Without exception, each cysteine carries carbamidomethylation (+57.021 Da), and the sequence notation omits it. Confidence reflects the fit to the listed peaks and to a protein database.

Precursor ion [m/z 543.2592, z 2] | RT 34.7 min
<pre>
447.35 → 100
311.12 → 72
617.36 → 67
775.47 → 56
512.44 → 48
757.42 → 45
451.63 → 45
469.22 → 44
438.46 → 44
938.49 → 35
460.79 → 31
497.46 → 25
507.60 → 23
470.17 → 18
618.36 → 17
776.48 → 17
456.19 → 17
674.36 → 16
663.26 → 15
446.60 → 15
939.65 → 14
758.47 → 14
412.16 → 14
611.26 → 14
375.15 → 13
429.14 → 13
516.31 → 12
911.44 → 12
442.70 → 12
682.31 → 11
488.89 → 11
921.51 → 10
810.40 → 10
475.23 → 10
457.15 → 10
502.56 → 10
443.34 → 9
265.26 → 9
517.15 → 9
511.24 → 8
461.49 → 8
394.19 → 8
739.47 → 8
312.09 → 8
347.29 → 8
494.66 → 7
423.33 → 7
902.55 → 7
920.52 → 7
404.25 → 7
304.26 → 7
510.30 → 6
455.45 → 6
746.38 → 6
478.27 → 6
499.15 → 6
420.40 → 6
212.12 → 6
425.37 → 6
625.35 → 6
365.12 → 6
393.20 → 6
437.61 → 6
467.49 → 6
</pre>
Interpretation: SSTKAAAGTYE - firm, 99%
Modified residues: none | Elemental formula: C45H72N12O19 | Intensity explained: 47% | Bond coverage: 8 of 10 | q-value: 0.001 | Protein match: Isocitrate dehydrogenase [NAD] subunit 2, mitochondrial (idh2, Q9USP8) | Species: Schizosaccharomyces pombe | Peptide ends: one end was not made by the enzyme | Residues the ladder does not order: none
Interpreted peaks:
- y2, 311.12
- y3, 412.16
- y4, 469.22
- y6, 611.26
- y7, 682.31
- y8, 810.40
- y9, 911.44
- y9^2, 456.19
- b4, 404.25
- b5, 475.23
- b7, 617.36
- b8, 674.36
- b9, 775.47
- b10, 938.49
- y3-18, 394.19
- b9-18, 757.42
- b10-18, 920.52
- b10-17, 921.51
- y4 iso1, 470.17
- b7 iso1, 618.36
- b9-18 iso1, 758.47
- b9 iso1, 776.48
- b10 iso1, 939.65

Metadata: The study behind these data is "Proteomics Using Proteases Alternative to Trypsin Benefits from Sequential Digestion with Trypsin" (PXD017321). The sample was sourced from Schizosaccharomyces pombe OY26. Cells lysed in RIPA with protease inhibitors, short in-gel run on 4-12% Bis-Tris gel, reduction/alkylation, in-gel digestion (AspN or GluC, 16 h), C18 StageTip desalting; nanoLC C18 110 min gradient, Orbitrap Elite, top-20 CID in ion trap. Sample conditions: strain: oy26; material: whole cell lysate; extract: in-gel digest with GluC. The digesting enzyme was Glu-C. Note that the data were acquired on LTQ Orbitrap Elite with CID fragmentation. Low-resolution MS/MS; allow 0.5 m/z on fragment masses.